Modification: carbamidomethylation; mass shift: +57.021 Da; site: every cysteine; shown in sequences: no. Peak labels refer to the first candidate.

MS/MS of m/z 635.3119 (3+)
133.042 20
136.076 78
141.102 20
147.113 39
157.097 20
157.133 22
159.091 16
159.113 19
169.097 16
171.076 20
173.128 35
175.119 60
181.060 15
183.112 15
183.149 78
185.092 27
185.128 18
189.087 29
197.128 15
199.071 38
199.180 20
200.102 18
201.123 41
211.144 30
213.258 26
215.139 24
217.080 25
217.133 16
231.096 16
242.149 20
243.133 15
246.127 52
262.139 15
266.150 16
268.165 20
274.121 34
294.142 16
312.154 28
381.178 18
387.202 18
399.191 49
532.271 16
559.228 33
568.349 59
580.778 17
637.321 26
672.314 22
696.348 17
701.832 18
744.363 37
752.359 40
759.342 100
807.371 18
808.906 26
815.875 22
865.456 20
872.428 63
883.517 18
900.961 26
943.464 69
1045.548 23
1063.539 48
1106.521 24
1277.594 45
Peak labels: 147.113 (y1) | 262.139 (y2) | 200.102 (y3++) | 559.228 (y4) | 672.314 (y5) | 759.342 (y6) | 872.428 (y7) | 943.464 (y8) | 1106.521 (y9) | 1277.594 (y11) | 744.363 (y13++) | 217.080 (b2) | 199.071 (b2-H2O) | 312.154 (b3-H2O) | 189.087 (a2) | 268.165 (internal-PLG) | 133.042 (Imm-C(cam)) | 136.076 (Imm-Y)
Peptide candidates:
1. ESISPLGNYAISLCHDK, confident
Matched intensity: 37% | Bond coverage: 12 of 16 | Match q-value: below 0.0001 | Taxon: Dreissena polymorpha | Precursor neutral mass: 1902.914 Da

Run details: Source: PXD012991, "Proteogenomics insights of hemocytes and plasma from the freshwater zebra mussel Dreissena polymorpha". Biological source: Dreissena polymorpha. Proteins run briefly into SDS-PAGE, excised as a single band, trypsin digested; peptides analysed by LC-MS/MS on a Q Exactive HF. Digestion: trypsin.